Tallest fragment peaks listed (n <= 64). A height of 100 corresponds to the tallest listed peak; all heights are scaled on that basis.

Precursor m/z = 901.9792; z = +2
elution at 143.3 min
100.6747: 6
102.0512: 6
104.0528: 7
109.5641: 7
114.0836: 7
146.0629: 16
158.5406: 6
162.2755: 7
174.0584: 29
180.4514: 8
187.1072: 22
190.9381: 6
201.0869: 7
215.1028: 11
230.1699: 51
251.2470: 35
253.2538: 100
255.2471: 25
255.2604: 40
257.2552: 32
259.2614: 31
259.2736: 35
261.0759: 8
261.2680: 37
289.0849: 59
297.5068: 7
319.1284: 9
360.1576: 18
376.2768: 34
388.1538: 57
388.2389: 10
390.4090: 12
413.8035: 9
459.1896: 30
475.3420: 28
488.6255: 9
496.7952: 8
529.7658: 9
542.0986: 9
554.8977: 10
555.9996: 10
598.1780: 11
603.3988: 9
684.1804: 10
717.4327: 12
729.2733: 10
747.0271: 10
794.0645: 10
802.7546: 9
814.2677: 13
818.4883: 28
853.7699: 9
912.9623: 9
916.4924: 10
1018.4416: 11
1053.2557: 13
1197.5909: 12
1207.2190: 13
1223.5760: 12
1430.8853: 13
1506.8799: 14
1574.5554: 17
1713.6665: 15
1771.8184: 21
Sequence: [+42.0106]-MDVAEQAVVTNQVK[+229.1629] (secure, 99%)
Modifications: acetylation on the N-terminus and a TMT 6/10/11-plex tag on K14
Elemental formula: C74[13C]4H132N19[15N]O26S
Calculated mass: 1801.9447 Da
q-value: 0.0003
Source protein: DNA replication licensing factor MCM6 (MGAL_10B011533, A0A8B6CMK8)
Protein positions: 1-14
Taxon: Mytilus galloprovincialis
Peak labels:
100.6747: 6 = unknown
102.0512: 6 = unknown
104.0528: 7 = immonium M
109.5641: 7 = unknown
114.0836: 7 = unknown
146.0629: 16 = a1
158.5406: 6 = unknown
162.2755: 7 = unknown
174.0584: 29 = b1
180.4514: 8 = unknown
187.1072: 22 = unknown
190.9381: 6 = unknown
201.0869: 7 = unknown
215.1028: 11 = unknown
230.1699: 51 = intact tag
251.2470: 35 = unknown
253.2538: 100 = unknown
255.2471: 25 = unknown
255.2604: 40 = unknown
257.2552: 32 = unknown
259.2614: 31 = unknown
259.2736: 35 = unknown
261.0759: 8 = unknown
261.2680: 37 = unknown
289.0849: 59 = b2
297.5068: 7 = unknown
319.1284: 9 = unknown
360.1576: 18 = a3
376.2768: 34 = y1
388.1538: 57 = b3
388.2389: 10 = unknown
390.4090: 12 = unknown
413.8035: 9 = unknown
459.1896: 30 = b4
475.3420: 28 = y2
488.6255: 9 = unknown
496.7952: 8 = unknown
529.7658: 9 = unknown
542.0986: 9 = unknown
554.8977: 10 = unknown
555.9996: 10 = unknown
598.1780: 11 = unknown
603.3988: 9 = y3
684.1804: 10 = unknown
717.4327: 12 = y4
729.2733: 10 = unknown
747.0271: 10 = unknown
794.0645: 10 = unknown
802.7546: 9 = unknown
814.2677: 13 = unknown
818.4883: 28 = y5
853.7699: 9 = unknown
912.9623: 9 = unknown
916.4924: 10 = unknown
1018.4416: 11 = unknown
1053.2557: 13 = unknown
1197.5909: 12 = unknown
1207.2190: 13 = unknown
1223.5760: 12 = unknown
1430.8853: 13 = unknown
1506.8799: 14 = unknown
1574.5554: 17 = unknown
1713.6665: 15 = unknown
1771.8184: 21 = unknown

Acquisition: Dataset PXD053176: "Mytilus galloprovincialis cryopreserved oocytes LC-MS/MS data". Taxon: Mytilus galloprovincialis. Recorded for this sample: material: oocytes; multiplexed conditions: seawater control, DMSO 1.5 M, ethylene glycol 1.5 M, each cryoprotectant with flash freezing or monitored slow freezing; fraction: 3. The digesting enzyme was trypsin. Acquisition was done on LTQ Orbitrap Elite.